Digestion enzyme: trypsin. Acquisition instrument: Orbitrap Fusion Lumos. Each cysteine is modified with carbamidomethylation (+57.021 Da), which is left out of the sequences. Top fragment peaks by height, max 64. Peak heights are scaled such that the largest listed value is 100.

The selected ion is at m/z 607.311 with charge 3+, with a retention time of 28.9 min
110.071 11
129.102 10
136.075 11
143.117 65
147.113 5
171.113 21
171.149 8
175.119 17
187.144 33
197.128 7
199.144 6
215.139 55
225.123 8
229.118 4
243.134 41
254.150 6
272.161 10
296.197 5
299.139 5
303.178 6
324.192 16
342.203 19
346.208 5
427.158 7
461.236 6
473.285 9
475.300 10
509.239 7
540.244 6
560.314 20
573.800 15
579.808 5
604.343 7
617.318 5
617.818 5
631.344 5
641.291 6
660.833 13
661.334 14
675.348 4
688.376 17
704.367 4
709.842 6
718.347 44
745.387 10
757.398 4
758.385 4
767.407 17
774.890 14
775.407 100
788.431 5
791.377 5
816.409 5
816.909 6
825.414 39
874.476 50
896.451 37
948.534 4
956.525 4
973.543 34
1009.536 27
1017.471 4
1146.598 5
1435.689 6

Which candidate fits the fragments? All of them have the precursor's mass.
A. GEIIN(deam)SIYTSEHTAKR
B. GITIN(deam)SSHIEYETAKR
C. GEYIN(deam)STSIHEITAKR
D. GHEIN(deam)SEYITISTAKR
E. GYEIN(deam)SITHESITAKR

GITIN(deam)SSHIEYETAKR, option B.

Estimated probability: 98%
What each peak is:
- Imm-H, 110.07
- Imm-Y, 136.08
- a2, 143.12
- b2, 171.11
- y1, 175.12
- int. IT-CO, 187.14
- int. IT-H2O, 197.13
- int. IT, 215.14
- int. IE-H2O, 225.12
- int. IN(deam), 229.12
- int. IE, 243.13
- b3-H2O, 254.15
- b3, 272.16
- int. N(deam)SSH, 427.16
- y4, 475.30
- y9++, 573.80
- y5, 604.34
- y10++, 617.32
- y10++ isotope, 617.82
- y11++, 660.83
- y11++ isotope, 661.33
- y12++, 718.35
- y6, 767.41
- y13++, 774.89
- y14-H2O++, 816.41
- y14-H2O++ isotope, 816.91
- y14++, 825.41
- y7, 896.45
- y8, 1009.54
- y9, 1146.60
- y12, 1435.69